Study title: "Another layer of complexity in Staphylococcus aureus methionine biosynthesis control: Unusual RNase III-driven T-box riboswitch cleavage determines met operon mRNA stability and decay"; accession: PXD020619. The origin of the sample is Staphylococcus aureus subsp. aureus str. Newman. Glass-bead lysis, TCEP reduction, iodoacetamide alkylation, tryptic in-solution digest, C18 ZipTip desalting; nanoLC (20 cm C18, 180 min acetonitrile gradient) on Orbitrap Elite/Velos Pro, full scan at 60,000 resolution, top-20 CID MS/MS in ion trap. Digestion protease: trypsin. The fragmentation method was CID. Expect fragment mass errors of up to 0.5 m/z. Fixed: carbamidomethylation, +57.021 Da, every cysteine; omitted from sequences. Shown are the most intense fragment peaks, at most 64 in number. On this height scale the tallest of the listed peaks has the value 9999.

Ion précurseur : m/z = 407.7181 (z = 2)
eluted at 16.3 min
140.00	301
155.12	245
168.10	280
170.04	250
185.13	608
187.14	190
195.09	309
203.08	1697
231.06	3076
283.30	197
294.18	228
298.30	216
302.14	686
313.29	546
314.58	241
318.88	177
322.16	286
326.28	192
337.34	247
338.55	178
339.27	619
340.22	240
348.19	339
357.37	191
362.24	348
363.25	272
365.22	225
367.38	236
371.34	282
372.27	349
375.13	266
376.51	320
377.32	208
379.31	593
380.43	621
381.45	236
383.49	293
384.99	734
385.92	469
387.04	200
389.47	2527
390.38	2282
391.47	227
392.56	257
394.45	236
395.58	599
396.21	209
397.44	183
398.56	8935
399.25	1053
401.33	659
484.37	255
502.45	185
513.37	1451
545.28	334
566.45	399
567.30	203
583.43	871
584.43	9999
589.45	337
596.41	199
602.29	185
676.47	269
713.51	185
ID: TEATVQR[Label:13C(6)15N(4)] (0.98)
PTMs: a heavy SILAC label on R7 | Precursor error: -0.4 ppm | Matched intensity: 57% | Protein match: HTH cro/C1-type domain-containing protein (NWMN_0266, A0A0H3K604) | Residues: 97-103 | Protein's organism: Staphylococcus aureus | Order not fixed by the main ion series: T1-E2, T4-V5
Peak annotations:
140.00	301 "?"
155.12	245 "?"
168.10	280 "y1-17"
170.04	250 "?"
185.13	608 "y1"
187.14	190 "?"
195.09	309 "?"
203.08	1697 "a2"
231.06	3076 "b2"
283.30	197 "?"
294.18	228 "?"
298.30	216 "?"
302.14	686 "b3"
313.29	546 "y2"
314.58	241 "?"
318.88	177 "?"
322.16	286 "?"
326.28	192 "?"
337.34	247 "?"
338.55	178 "?"
339.27	619 "?"
340.22	240 "?"
348.19	339 "?"
357.37	191 "?"
362.24	348 "?"
363.25	272 "?"
365.22	225 "?"
367.38	236 "?"
371.34	282 "?"
372.27	349 "?"
375.13	266 "?"
376.51	320 "?"
377.32	208 "?"
379.31	593 "?"
380.43	621 "?"
381.45	236 "?"
383.49	293 "?"
384.99	734 "?"
385.92	469 "?"
387.04	200 "?"
389.47	2527 "?"
390.38	2282 "?"
391.47	227 "?"
392.56	257 "?"
394.45	236 "?"
395.58	599 "?"
396.21	209 "?"
397.44	183 "?"
398.56	8935 "precursor-18^2+"
399.25	1053 "?"
401.33	659 "?"
484.37	255 "b5-18"
502.45	185 "?"
513.37	1451 "y4"
545.28	334 "?"
566.45	399 "y5-18"
567.30	203 "?"
583.43	871 "?"
584.43	9999 "y5"
589.45	337 "?"
596.41	199 "?"
602.29	185 "?"
676.47	269 "?"
713.51	185 "?"